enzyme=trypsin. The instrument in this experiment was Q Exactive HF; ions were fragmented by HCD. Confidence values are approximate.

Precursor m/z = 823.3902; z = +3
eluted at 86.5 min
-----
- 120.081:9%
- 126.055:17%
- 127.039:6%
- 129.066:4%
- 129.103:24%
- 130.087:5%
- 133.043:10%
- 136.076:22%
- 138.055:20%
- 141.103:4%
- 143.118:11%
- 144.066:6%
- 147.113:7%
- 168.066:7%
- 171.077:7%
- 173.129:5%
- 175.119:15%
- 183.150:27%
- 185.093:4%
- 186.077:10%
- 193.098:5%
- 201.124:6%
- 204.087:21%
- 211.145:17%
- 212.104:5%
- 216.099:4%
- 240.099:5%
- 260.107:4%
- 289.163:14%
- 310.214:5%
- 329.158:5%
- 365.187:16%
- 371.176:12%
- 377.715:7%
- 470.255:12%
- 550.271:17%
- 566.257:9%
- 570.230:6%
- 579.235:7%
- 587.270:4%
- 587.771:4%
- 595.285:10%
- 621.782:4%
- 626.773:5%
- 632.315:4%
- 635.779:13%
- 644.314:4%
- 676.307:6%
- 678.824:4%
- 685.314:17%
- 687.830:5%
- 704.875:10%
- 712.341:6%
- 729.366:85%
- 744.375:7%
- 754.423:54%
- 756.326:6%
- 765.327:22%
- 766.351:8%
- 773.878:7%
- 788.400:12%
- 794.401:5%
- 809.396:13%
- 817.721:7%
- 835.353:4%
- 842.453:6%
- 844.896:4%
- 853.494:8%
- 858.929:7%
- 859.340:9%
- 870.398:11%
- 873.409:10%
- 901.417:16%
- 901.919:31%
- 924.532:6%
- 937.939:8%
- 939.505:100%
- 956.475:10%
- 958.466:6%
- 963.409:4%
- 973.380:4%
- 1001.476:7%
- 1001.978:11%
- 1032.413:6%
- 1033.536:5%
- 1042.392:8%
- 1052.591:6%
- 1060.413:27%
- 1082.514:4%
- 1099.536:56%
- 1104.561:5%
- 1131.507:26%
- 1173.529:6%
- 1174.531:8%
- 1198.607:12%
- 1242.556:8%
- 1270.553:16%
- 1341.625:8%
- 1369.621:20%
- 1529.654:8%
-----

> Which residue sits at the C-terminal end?
Arginine [R].

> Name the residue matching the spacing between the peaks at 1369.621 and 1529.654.
Here the gap is 160.033, a match for cysteine (C) with carbamidomethylation with its residue mass of 160.031.

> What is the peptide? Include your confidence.
GRDPC(cam)TGDGGSPLVC(cam)PIPNQTNR
Chance of being right: 0.99

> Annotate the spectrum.
133.043 [C(cam) immonium], 175.119 [y1+], 183.150 [int PL-CO], 185.093 [int SP], 211.145 [int PL], 212.104 [int PN], 216.099 [int TN], 260.107 [int VC(cam)], 289.163 [y2+], 310.214 [int PLV], 329.158 [b3+], 365.187 [y6++], 371.176 [int C(cam)PI], 470.255 [y8++], 550.271 [y9++], 570.230 [b12-H2O++], 579.235 [b12++], 626.773 [b13-H2O++], 632.315 [y5+], 635.779 [b13++], 676.307 [b14-H2O++], 685.314 [b14++], 704.875 [y12++], 712.341 [y6-NH3+], 729.366 [y6+], 756.326 [b15-H2O++], 765.327 [b15++], 842.453 [y7+], 859.340 [b8+], 870.398 [b17++], 939.505 [y8+], 973.380 [b10+], 1032.413 [a11+], 1060.413 [b11+], 1082.514 [y9-NH3+], 1099.536 [y9+], 1198.607 [y10+], 1242.556 [a13+], 1270.553 [b13+], 1341.625 [a14+], 1369.621 [b14+], 1529.654 [b15+]

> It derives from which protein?
Phenoloxidase-activating factor 2 (A0A8R2M6P2), residues 357 to 379.

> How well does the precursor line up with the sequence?
We calculate m/z 823.3850, so the error is +6.3 ppm.

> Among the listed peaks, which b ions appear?
b3, b8, b10, b11, b12, b13, b14, b15 and b17.